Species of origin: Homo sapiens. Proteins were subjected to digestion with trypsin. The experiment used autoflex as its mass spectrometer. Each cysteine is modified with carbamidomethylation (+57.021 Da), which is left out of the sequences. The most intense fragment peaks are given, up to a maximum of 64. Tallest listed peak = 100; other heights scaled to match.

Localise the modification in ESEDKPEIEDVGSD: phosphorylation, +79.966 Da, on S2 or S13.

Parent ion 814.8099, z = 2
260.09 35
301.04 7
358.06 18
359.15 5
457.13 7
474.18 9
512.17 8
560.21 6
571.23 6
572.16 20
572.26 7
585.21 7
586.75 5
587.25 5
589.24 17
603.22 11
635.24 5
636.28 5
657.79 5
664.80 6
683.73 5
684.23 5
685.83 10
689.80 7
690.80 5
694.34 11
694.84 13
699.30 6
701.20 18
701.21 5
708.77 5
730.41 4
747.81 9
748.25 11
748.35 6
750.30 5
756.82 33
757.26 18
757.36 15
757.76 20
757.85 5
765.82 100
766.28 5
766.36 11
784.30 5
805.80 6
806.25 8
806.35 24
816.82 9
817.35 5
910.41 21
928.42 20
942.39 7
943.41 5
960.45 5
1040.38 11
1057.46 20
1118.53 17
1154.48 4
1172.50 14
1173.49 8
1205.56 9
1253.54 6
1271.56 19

The site is S13: ESEDKPEIEDVGS[Phospho]D. Compatible with y5 at 572.16, b8 at 928.42 and b9 at 1057.46: S13. Not compatible: S2.

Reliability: confident, 99%
Peak identities: 260.09 is y3-H3PO4, 301.04 is y2, 358.06 is y3, 359.15 is y4-H3PO4, 457.13 is y4, 474.18 is y5-H3PO4, 571.23 is b5-H2O, 572.16 is y5, 586.75 is b10 2+, 587.25 is b10 2+ M+1, 589.24 is b5, 603.22 is y6-H3PO4, 636.28 is b11 2+, 657.79 is y12-H3PO4 2+, 664.80 is b12 2+, 699.30 is b13-H3PO4 2+, 701.20 is y6, 750.30 is y13 2+, 765.82 is prec-H3PO4 2+, 805.80 is prec-H2O 2+, 910.41 is b8-H2O, 928.42 is b8, 942.39 is y9-H3PO4, 1040.38 is y9, 1057.46 is b9, 1154.48 is b10-H2O, 1172.50 is b10, 1253.54 is b11-H2O, 1271.56 is b11